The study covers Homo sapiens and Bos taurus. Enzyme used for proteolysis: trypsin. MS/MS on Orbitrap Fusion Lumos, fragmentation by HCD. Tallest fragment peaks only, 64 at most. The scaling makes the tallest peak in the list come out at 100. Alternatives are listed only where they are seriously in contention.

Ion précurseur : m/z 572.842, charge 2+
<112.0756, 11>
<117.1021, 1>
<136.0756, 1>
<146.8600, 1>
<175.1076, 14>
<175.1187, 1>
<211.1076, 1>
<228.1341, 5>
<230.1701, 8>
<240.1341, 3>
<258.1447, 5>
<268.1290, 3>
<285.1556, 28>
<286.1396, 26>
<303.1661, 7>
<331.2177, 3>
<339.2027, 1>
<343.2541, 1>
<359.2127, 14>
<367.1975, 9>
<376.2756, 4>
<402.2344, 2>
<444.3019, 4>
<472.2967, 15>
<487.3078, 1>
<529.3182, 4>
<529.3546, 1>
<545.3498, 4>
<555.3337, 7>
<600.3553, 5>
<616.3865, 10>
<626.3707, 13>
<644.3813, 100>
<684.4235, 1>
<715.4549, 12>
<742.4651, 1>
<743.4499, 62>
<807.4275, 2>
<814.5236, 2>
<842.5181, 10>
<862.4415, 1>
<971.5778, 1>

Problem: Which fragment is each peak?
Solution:
- 175.12: y1
- 230.17: cleaved tag
- 331.22: y2
- 359.21: b1
- 444.30: a2
- 472.30: b2

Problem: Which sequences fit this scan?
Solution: [TMT6plex]-EIDRARR (prob. 0.85); or something unlisted (prob. 0.15)

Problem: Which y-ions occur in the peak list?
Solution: y1 and y2.

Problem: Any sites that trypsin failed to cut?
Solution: 2; cleavage was missed after R4 and R6.